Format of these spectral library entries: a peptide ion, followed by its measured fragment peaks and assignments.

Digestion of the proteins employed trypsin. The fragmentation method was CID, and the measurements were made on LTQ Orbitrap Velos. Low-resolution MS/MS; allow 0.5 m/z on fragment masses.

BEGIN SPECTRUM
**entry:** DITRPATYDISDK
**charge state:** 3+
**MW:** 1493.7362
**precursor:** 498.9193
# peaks
	201.07[93] = a2
	229.09[42] = b2
	283.11[14]
	369.35[15]
	370.66[14]
	378.35[19]
	421.16[12]
	450.93[19]
	459.96[12]
	462.22[13]
	481.26[20]
	486.98[135]
	487.86[13]
	490.07[38]
	508.39[10]
	574.61[13]
	577.33[32] = y5
	583.61[19]
	624.81[75] = y11-H2O(2+)
	625.45[36]
	634.02[999] = y11(2+)
	634.76[37]
	686.38[42]
	721.51[13]
	740.39[16] = y6
	868.50[22]
END SPECTRUM
P(correct): 99%

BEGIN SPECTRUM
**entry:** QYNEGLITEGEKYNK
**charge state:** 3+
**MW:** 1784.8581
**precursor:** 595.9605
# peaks
	243.97[43]
	247.12[55]
	369.65[103] = y6(2+)
	389.11[100] = b3-NH3
	424.22[48] = y3
	434.39[103] = y7(2+)
	442.44[62]
	451.32[97] = b8-H2O(2+)
	484.80[479] = y8(2+)
	485.89[47]
	487.04[117]
	487.76[51]
	489.31[50]
	493.15[97]
	499.12[109] = y13(3+)
	517.14[44] = b4-H2O
	518.18[129] = b4-NH3
	539.31[53]
	541.45[672] = y9(2+)
	542.29[65]
	552.24[47] = y4
	564.50[60]
	574.33[40]
	575.26[80] = b5-NH3
	578.12[131]
	578.80[144]
	584.32[686]
	585.02[184]
	586.65[80]
	587.40[159]
	590.00[133] = precursor-H2O(3+)
	626.51[999] = y11(2+)
	627.34[89]
	671.37[51]
	681.55[53]
	682.50[45]
	687.31[299] = b6-H2O
	688.29[170] = b6-H2O M+1
	689.28[46]
	691.03[259] = y12(2+)
	691.85[48]
	694.28[39]
	720.45[52] = y6-H2O
	721.39[53] = y6-NH3
	738.44[172] = y6
	739.50[129]
	748.03[479] = y13(2+)
	748.88[94]
	754.51[45]
	795.38[48]
	800.42[177] = b7-H2O
	801.43[93] = b7-H2O M+1
	811.54[177] = b14-H2O(2+)
	812.42[104]
	820.26[63]
	820.86[72]
	821.50[39]
	829.71[52] = y14(2+)
	867.45[78] = y7
	884.80[71]
	885.51[101]
	901.51[44]
	968.47[145] = y8
	969.48[59] = y8 M+1
END SPECTRUM
P(correct): 99%

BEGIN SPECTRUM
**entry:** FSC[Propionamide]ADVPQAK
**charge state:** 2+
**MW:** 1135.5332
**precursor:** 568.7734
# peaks
	243.15[50]
	371.19[58]
	374.17[50]
	375.16[166]
	391.10[213] = b3-H2O
	401.15[66]
	409.19[155] = b3
	442.57[51]
	443.25[673] = y4
	444.25[130] = y4 M+1
	451.82[999] = y8(2+)
	480.32[53] = b4
	493.88[54]
	495.16[122] = y9(2+)
	495.85[84]
	499.93[62]
	504.30[60]
	508.27[128]
	509.06[83]
	510.01[117]
	511.03[79]
	512.11[54]
	518.39[70]
	528.03[50]
	529.22[53]
	537.39[66]
	538.42[62]
	542.35[211] = y5
	543.30[67] = y5 M+1
	547.04[62]
	550.21[166]
	551.14[335]
	552.15[85]
	553.37[53]
	554.28[57]
	559.15[387]
	559.94[687] = precursor-H2O(2+)
	577.18[52] = b5-H2O
	595.23[134] = b5
	637.94[56]
	657.33[438] = y6
	658.40[111] = y6 M+1
	675.48[78]
	676.35[104] = b6-H2O
	690.41[104]
	694.33[272] = b6
	695.27[78] = b6 M+1
	728.40[444] = y7
	729.45[135] = y7 M+1
	760.49[59]
	761.47[102]
	763.44[51]
	764.41[116]
	878.55[49]
	879.46[176]
	880.50[57]
	890.59[67]
	893.45[199]
	894.48[78]
	902.44[248] = y8
	903.45[99] = y8 M+1
	908.50[51]
	960.52[60]
	990.50[56] = b9
END SPECTRUM
P(correct): 99%